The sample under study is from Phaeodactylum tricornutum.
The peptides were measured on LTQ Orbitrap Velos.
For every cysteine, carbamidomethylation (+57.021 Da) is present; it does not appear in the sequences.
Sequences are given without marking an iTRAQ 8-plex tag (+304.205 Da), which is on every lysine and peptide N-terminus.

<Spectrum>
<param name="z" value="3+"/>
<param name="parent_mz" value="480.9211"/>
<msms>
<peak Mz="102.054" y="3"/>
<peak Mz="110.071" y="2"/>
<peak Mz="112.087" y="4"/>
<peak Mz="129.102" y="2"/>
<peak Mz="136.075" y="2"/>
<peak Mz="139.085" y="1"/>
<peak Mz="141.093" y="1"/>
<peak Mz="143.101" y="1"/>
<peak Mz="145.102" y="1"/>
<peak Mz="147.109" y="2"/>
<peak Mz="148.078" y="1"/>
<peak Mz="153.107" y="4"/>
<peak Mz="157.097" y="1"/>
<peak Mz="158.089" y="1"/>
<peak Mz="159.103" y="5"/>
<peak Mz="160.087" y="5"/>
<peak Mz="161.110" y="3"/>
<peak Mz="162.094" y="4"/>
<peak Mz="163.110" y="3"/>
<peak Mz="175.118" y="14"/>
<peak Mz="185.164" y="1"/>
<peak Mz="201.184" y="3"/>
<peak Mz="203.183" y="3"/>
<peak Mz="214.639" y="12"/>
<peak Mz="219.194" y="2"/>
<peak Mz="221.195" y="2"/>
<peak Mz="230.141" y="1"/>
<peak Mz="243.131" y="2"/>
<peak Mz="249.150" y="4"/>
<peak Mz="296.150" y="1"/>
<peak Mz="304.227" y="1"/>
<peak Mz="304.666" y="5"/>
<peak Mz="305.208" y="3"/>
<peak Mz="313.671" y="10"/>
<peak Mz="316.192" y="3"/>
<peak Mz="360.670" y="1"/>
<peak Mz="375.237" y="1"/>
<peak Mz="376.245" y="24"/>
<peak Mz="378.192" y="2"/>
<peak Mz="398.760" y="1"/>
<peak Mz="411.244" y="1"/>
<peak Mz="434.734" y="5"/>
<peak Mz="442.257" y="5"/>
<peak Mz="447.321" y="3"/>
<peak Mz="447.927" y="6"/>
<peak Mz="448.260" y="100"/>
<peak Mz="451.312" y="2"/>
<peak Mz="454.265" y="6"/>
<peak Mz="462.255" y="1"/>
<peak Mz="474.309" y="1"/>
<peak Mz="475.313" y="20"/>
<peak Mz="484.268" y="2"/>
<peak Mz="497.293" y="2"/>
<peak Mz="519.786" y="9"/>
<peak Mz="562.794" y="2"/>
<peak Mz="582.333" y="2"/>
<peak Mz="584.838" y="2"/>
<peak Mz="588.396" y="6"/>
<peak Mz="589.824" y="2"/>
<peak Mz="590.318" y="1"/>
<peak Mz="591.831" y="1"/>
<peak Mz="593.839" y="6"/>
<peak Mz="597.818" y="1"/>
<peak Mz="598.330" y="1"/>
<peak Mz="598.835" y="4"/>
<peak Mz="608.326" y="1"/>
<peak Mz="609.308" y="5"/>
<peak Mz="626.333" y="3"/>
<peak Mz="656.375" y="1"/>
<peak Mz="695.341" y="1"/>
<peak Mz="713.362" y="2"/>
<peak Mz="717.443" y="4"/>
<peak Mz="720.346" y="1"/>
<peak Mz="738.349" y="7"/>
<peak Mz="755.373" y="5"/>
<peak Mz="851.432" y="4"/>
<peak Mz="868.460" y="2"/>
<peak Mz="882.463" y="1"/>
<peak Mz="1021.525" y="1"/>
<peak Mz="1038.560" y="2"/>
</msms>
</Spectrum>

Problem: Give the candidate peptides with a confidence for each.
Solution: AVLEES[Phospho]PRR
Confidence: confident

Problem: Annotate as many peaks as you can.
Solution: 448.26 [precursor-H3PO4^3]; 376.25 [b1]; 475.31 [b2]; 175.12 [y1]; 214.64 [y3^2]; 313.67 [y5-H3PO4^2]; 588.40 [b3]; 434.73 [y7-H3PO4^2]; 755.37 [y6-H3PO4]; 249.15 [y4-H3PO4^2]; 112.09 [R-NH3 immonium]; 717.44 [b4]; 626.33 [y5-H3PO4]; 102.05 [E immonium]; 305.21 [tag ion]; 447.32 [a2]; 868.46 [y7-H3PO4]; 484.27 [y8-H3PO4^2]; 584.84 [b8-H3PO4^2]; 497.29 [y4-H3PO4]; 378.19 [y6-H3PO4^2]; 243.13 [LE internal]; 411.24 [y3-NH3]; 158.09 [y1-NH3]

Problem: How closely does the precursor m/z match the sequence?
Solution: The error is -1.8 ppm relative to the theoretical m/z of 480.9220.

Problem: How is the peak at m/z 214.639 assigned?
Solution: The ion y3^2 accounts for m/z 214.639: the last 3 residues (PRR), charge 2+.

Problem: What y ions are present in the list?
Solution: y1 and y3.